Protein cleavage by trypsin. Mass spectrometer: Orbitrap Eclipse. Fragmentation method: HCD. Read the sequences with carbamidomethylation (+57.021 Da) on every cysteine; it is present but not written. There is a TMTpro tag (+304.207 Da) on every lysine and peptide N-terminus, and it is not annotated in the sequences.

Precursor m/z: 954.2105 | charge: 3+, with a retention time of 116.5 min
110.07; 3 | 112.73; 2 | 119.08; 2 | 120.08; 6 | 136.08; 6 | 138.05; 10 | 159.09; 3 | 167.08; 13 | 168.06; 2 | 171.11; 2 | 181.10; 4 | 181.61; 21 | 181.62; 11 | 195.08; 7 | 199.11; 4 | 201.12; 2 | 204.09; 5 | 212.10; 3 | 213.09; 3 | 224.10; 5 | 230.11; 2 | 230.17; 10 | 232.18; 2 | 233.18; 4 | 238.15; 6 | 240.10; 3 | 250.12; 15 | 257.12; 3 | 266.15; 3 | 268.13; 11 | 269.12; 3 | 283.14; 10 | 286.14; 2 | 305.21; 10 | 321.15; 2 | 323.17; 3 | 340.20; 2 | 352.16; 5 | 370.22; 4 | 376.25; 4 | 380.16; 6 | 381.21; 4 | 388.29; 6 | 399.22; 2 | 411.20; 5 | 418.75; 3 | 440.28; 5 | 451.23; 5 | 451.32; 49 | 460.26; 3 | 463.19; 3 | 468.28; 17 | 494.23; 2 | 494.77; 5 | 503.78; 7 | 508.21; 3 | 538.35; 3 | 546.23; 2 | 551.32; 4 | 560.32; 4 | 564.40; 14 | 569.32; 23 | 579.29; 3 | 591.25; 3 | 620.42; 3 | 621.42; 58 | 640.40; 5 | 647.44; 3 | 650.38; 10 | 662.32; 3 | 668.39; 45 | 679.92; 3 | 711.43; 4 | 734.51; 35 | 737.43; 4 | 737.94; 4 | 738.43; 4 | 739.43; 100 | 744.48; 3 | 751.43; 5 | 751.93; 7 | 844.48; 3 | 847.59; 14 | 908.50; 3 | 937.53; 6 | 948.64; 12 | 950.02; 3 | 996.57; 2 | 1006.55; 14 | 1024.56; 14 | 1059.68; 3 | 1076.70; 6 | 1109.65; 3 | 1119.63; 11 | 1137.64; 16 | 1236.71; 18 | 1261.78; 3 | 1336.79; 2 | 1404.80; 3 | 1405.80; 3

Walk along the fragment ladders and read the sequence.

The 3+ precursor ion, m/z 954.2105, has neutral mass 2859.610 Da.

y ladder from the C-terminus, baseline water + proton = 19.018:
y1 451.32: +432.30 = K(+304.21)
y2 564.40: +113.08 = L/I
y3 621.42: +57.02 = G
y4 734.51: +113.09 = L/I
y5 847.59: +113.08 = L/I
y6 948.64: +101.05 = T
y7 1076.70: +128.06 = Q
y9 1261.78: +185.08 = perhaps A + N, or G + Q (order unknown)
Interval from the last y ion to the full peptide (MH+): 1598.84 = a gap, not read here

b series, read from the N-terminus, starting from a proton (1.007):
b1 468.28: +467.27 = Y with the terminal +304.21
b2 569.32: +101.04 = T
b3 668.39: +99.07 = V
b4 739.43: +71.04 = A
b6 937.53: +198.10 = perhaps P + T (order unknown)
b7 1024.56: +87.03 = S
b8 1137.64: +113.08 = L/I
b9 1236.71: +99.07 = V

Joining the ladders at b 1236.71 and y 1261.78: 363.13 = a gap, not read here

From these steps alone: YTVA{198.10}SLV{363.13}{185.08}QTLLGLK. Any L could be I.

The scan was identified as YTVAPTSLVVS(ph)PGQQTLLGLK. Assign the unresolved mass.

198.10 Da is PT, whose residues add up to 198.100.
363.13 Da is VS(ph)P, whose residues add up to 363.120.
185.08 Da is GQ, whose residues add up to 185.080.
Peptide mass: 2859.601 Da (calculated).

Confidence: 99%
Labelled peaks:
mz,ion
136.08,imm(Y)
171.11,VA internal
181.10,PT-H2O internal
199.11,PT internal
201.12,TV internal
212.10,QT-H2O internal
230.11,QT internal
257.12,QQ internal
268.13,PTS-H2O internal
283.14,PGQ internal
286.14,PTS internal
305.21,tag ion
399.22,PTSL internal
411.20,PGQQ internal
440.28,a(1)
451.32,y(1)
463.19,VVS(ph)P internal
468.28,b(1)
551.32,b(2)-H2O
564.40,y(2)
569.32,b(2)
621.42,y(3)
640.40,a(3)
650.38,b(3)-H2O
668.39,b(3)
679.92,y(10)^2
711.43,a(4)
734.51,y(4)
739.43,b(4)
847.59,y(5)
937.53,b(6)
948.64,y(6)
996.57,a(7)
1006.55,b(7)-H2O
1024.56,b(7)
1059.68,y(7)-NH3
1076.70,y(7)
1109.65,a(8)
1119.63,b(8)-H2O
1137.64,b(8)
1236.71,b(9)
1261.78,y(9)
1404.80,b(11)-H3PO4
1405.80,b(11)-H3PO4 M+1